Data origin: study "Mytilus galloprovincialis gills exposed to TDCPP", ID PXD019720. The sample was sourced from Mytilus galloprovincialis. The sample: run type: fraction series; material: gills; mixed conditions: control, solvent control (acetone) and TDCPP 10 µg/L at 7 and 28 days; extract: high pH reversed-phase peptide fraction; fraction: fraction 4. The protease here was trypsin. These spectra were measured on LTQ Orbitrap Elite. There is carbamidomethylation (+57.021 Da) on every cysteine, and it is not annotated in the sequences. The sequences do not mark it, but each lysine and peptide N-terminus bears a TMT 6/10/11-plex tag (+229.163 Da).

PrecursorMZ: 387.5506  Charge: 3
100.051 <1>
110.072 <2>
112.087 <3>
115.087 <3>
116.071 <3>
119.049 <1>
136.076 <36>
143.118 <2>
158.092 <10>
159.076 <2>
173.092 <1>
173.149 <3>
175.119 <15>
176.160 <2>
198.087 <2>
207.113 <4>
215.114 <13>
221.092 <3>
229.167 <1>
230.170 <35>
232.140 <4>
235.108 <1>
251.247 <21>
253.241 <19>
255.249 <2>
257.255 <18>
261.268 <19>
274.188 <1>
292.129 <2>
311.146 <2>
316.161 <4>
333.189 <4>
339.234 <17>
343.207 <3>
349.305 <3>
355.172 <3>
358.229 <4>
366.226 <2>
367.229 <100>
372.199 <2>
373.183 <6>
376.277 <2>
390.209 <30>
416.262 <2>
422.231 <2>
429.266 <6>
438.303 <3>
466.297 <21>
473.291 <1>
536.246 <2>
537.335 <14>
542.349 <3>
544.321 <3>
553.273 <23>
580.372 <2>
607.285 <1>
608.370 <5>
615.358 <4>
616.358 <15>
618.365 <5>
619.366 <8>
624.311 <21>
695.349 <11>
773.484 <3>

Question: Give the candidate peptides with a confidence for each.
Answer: HVAAYGTGR [secure]

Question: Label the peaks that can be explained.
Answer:
mz,ion
110.072,imm. H
112.087,imm. R-17
136.076,imm. Y
158.092,y1-17
159.076,int(GT)
175.119,y1
207.113,int(AY-28)
215.114,y2-17
221.092,int(YG)
230.170,whole tag
232.140,y2
235.108,int(AY)
292.129,int(AYG)
316.161,y3-17
333.189,y3
339.234,a1
367.229,b1
372.199,y4-18
373.183,y4-17
390.209,y4
438.303,a2
466.297,b2
536.246,y5-17
537.335,b3
553.273,y5
607.285,y6-17
608.370,b4
624.311,y6
695.349,y7

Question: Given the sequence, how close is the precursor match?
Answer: Error in ppm: -0.1 (calculated m/z 387.5506).

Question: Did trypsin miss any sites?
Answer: None were missed.

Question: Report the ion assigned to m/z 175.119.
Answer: Peak m/z 175.119 -> y1: the last residue (R), charge 1+.